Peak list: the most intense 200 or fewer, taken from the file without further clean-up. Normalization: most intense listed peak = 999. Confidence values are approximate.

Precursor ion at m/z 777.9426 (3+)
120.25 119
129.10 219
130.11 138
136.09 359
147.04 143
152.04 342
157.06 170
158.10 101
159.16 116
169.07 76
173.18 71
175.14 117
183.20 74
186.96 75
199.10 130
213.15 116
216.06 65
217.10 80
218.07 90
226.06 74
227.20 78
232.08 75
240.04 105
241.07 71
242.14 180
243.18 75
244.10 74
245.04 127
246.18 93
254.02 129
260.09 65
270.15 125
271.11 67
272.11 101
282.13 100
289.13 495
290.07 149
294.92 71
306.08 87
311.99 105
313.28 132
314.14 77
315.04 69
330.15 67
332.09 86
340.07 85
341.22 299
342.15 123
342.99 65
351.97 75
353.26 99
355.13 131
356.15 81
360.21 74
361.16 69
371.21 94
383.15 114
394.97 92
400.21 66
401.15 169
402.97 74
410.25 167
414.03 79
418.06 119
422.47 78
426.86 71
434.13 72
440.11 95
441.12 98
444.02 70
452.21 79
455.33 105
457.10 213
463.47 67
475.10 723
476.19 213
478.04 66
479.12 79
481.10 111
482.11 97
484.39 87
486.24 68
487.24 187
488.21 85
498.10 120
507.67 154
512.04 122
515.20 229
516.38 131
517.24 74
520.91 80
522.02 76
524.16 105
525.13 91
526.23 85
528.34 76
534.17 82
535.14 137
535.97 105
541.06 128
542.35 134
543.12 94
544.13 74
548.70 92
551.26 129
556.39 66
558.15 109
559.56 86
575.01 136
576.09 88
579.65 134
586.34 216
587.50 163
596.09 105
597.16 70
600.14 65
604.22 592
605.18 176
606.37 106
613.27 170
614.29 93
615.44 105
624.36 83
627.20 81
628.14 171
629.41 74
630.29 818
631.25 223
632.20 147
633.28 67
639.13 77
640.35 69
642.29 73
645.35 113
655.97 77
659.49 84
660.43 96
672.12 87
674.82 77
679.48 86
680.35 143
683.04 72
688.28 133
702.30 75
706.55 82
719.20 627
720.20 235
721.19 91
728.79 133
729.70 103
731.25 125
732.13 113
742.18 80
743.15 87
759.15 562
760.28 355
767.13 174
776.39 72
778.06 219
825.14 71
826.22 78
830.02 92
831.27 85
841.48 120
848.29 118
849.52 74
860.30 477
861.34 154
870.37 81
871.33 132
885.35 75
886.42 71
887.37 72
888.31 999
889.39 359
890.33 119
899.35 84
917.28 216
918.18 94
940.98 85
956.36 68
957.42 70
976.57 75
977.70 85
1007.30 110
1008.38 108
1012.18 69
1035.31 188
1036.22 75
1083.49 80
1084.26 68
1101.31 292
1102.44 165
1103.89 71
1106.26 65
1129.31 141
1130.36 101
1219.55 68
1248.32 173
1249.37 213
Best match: RIAC(+57.02)EEEFS(+79.97)DS(+79.97)DEEGEGGR, 0.98
Mods: carbamidomethylation on C4, phosphorylation on S9 and phosphorylation on S11
Theoretical neutral mass: 2330.8036 Da
Cleavages seen: 13 of 18
Taxon: Mus musculus
Measured neutral mass: 2330.806 Da
Peak identities: y1 (175.14) | y2 (232.08) | y3 (289.13) | y4 (418.06) | y5 (475.10) | y6 (604.22) | y8 (848.29) | b2 (270.15) | b2(2+) (136.09) | b3 (341.22) | b5 (630.29) | b6 (759.15) | b7 (888.31) | b8 (1035.31) | y1-18 (157.06) | y3-17 (272.11) | y4-17 (401.15) | y9-98 (917.28) | y11-98(2+) (600.14) | b7-17 (871.33) | a1 (129.10) | a2 (242.14) | a7 (860.30) | y5 isotope (476.19) | y6 isotope (605.18) | b5 isotope (631.25) | b6 isotope (760.28) | b7 isotope (889.39) | y9-98 isotope (918.18) | b8 isotope (1036.22)

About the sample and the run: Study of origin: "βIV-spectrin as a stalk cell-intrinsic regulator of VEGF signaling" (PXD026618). The sample analysed here came from Mus musculus. Experimental condition: material: endothelial cells; extract: phosphopeptide enrichment, TiO2. Instrument: Orbitrap Fusion Lumos. Fragment masses are of low resolution, good to about 0.5 m/z.